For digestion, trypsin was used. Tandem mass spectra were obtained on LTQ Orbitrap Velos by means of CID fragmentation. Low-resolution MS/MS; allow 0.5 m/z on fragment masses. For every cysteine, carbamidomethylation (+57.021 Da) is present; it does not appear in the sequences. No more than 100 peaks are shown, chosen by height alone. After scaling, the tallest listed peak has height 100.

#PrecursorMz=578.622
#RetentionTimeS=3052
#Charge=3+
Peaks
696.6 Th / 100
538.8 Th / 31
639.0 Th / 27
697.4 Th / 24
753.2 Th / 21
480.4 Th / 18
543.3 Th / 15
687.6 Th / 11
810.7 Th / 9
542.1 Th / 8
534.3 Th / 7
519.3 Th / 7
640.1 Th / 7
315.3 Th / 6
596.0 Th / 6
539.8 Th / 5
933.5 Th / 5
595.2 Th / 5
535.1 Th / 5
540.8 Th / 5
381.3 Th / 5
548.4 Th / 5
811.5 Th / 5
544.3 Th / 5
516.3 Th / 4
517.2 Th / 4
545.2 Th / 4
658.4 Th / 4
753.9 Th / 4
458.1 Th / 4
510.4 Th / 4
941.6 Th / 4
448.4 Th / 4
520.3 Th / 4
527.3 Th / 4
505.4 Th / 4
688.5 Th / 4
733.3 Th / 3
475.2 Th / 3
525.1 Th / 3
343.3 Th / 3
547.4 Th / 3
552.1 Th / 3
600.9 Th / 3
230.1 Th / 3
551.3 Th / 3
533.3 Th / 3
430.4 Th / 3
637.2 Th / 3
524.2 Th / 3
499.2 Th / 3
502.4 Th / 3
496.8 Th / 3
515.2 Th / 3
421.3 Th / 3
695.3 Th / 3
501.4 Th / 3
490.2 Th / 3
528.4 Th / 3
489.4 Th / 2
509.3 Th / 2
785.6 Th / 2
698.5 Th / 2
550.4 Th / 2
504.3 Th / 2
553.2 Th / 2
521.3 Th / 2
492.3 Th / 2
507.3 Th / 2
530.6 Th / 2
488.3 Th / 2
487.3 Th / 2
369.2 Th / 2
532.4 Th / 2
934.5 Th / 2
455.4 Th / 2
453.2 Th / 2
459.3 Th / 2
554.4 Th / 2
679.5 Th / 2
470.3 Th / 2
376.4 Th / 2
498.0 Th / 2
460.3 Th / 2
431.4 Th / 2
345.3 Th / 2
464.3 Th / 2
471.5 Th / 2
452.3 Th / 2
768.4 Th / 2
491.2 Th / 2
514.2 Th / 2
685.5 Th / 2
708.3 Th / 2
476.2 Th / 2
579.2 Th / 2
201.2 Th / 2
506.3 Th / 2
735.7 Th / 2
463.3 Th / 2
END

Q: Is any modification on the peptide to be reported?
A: No, there is none to report.

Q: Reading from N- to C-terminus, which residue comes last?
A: Residue: arginine (R).

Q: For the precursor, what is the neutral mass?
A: The value is 1732.844 Da, the product of (m/z − 1.00728) and 3.

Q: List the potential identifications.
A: GGDIDSLGNHAYLFVR
Chance of being right: 99%

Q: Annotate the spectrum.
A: 230.1 -> b3; 421.3 -> y3; 458.1 -> b5; 534.3 -> y4; 538.8 -> y9^2; 639.0 -> y11^2; 658.4 -> b7; 687.6 -> y12-H2O^2; 696.6 -> y12^2; 753.2 -> y13^2; 810.7 -> y14^2

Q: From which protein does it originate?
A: Uncharacterized protein (PP_3441, Q88HB9), residues 281 to 296.

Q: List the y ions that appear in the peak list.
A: y3, y4, y9, y11, y12, y13 and y14.